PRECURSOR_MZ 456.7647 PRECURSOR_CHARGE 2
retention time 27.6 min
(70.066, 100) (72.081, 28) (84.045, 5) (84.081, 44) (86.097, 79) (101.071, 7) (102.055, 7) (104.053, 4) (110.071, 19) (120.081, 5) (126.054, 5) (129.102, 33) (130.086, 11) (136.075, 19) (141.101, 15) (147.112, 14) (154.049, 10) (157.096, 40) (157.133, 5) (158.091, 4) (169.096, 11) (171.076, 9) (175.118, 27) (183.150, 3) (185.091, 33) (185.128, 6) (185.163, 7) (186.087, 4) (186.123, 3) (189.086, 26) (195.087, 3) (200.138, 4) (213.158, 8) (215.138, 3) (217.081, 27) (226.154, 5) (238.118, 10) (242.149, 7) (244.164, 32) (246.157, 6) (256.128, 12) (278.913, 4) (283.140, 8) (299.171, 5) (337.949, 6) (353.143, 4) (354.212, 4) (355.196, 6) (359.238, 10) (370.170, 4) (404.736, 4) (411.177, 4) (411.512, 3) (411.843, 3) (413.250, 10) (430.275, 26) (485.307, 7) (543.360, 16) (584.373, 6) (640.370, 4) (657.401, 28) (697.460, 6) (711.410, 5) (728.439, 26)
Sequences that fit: {"SPANLALAR": "secure, 99%"}
Mods: none
Precursor mass error: -4.4 ppm
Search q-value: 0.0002
Protein match: Bifunctional protein PutA (putA, A0A0K2GCA8)
Annotation:
(70.066, 100) [Imm-P] (72.081, 28) [unassigned] (84.045, 5) [unassigned] (84.081, 44) [unassigned] (86.097, 79) [Imm-L/I] (101.071, 7) [unassigned] (102.055, 7) [unassigned] (104.053, 4) [unassigned] (110.071, 19) [unassigned] (120.081, 5) [unassigned] (126.054, 5) [unassigned] (129.102, 33) [unassigned] (130.086, 11) [unassigned] (136.075, 19) [unassigned] (141.101, 15) [internal PA-CO] (147.112, 14) [unassigned] (154.049, 10) [unassigned] (157.096, 40) [a2] (157.133, 5) [internal LA-CO] (158.091, 4) [y1-NH3] (169.096, 11) [internal PA] (171.076, 9) [unassigned] (175.118, 27) [y1] (183.150, 3) [unassigned] (185.091, 33) [b2] (185.128, 6) [internal LA] (185.163, 7) [unassigned] (186.087, 4) [internal AN] (186.123, 3) [unassigned] (189.086, 26) [unassigned] (195.087, 3) [unassigned] (200.138, 4) [unassigned] (213.158, 8) [unassigned] (215.138, 3) [unassigned] (217.081, 27) [unassigned] (226.154, 5) [unassigned] (238.118, 10) [b3-H2O] (242.149, 7) [unassigned] (244.164, 32) [unassigned] (246.157, 6) [y2] (256.128, 12) [b3] (278.913, 4) [unassigned] (283.140, 8) [internal PAN] (299.171, 5) [internal ANL] (337.949, 6) [unassigned] (353.143, 4) [b4-NH3] (354.212, 4) [unassigned] (355.196, 6) [unassigned] (359.238, 10) [y3] (370.170, 4) [b4] (404.736, 4) [y8-NH3++] (411.177, 4) [unassigned] (411.512, 3) [unassigned] (411.843, 3) [unassigned] (413.250, 10) [y8++] (430.275, 26) [y4] (485.307, 7) [unassigned] (543.360, 16) [y5] (584.373, 6) [unassigned] (640.370, 4) [y6-NH3] (657.401, 28) [y6] (697.460, 6) [unassigned] (711.410, 5) [y7-NH3] (728.439, 26) [y7]

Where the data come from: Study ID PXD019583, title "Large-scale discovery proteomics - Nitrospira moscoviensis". Derived from Nitrospira moscoviensis. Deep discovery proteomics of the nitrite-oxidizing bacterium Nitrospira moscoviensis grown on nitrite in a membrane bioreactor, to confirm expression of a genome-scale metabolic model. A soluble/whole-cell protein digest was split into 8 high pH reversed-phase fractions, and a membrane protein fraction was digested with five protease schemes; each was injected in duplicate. Recorded for this sample: run type: fraction series; strain: M-1; genome: NZ_CP011801.1; material: cells; medium: NOB mineral salts medium with nitrite; setting: membrane bioreactor, steady state; extract: soluble protein fraction, high pH reversed-phase fractionated; fraction: high pH fraction 3. enzyme=trypsin. The measurements were made on Q Exactive.